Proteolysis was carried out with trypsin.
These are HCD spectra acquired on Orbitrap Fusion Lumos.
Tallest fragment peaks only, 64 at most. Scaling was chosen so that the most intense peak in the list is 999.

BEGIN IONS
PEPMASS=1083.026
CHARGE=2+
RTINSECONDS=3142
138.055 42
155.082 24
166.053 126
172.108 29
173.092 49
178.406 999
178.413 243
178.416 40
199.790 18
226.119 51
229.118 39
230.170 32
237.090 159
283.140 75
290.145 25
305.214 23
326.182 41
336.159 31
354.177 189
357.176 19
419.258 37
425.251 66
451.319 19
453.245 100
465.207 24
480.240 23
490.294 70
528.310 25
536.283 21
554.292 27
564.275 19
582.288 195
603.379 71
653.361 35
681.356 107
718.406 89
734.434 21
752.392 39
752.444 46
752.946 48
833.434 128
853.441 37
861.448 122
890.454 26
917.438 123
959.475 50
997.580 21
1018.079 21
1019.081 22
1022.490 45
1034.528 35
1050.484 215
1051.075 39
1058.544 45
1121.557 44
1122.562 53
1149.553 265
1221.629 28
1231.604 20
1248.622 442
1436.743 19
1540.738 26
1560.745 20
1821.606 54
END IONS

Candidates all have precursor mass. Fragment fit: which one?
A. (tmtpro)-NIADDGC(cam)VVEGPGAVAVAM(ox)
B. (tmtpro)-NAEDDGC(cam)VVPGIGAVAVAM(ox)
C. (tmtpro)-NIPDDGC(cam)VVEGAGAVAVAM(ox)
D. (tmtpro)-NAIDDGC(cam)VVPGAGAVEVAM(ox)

D
Matching the b and y ions to the spectrum gives 12 for A, 5 for B, 4 for C and 14 for D.

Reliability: secure, 99%
Interpreted peaks:
mz,ion
166.053,y(1)
173.092,y(2)-CH4SO
226.119,int. PGA
237.090,y(2)
283.140,int. PGAG
305.214,cleaved tag
336.159,y(3)
354.177,int. PGAGA
357.176,int. GAVE
419.258,b(1)
453.245,int. PGAGAV
490.294,b(2)
564.275,y(5)
603.379,b(3)
718.406,b(4)
833.434,b(5)
853.441,y(10)-CH4SO
890.454,b(6)
917.438,y(10)
1022.490,a(7)
1050.484,b(7)
1121.557,a(8)
1122.562,a(8) M+1
1149.553,b(8)
1231.604,b(9)-NH3
1248.622,b(9)